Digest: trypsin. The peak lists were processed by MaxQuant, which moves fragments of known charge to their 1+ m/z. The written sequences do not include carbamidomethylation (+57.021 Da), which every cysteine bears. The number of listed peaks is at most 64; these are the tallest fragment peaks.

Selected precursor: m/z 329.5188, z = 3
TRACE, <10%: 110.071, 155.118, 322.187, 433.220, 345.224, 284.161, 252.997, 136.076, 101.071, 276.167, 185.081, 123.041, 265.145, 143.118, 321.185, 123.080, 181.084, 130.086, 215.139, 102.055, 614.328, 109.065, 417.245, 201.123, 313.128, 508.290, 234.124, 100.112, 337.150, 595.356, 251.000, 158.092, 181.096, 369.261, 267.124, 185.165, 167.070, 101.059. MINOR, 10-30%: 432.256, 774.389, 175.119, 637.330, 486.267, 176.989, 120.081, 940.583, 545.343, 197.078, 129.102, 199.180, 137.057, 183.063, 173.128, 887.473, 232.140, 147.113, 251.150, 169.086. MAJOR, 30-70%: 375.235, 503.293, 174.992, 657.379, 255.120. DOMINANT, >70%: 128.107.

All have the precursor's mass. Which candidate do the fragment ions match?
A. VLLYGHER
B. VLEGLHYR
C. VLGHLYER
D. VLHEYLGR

Answer: D (VLHEYLGR). b and y ions matched in the spectrum: 3 for A, 3 for B, 3 for C and 7 for D.

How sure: firm
Interpreted peaks: 102.06 [imm E], 110.07 [imm H], 136.08 [imm Y], 158.09 [y1-17], 175.12 [y1], 185.17 [a2], 232.14 [y2], 345.22 [y3], 508.29 [y4], 637.33 [y5], 774.39 [y6], 887.47 [y7]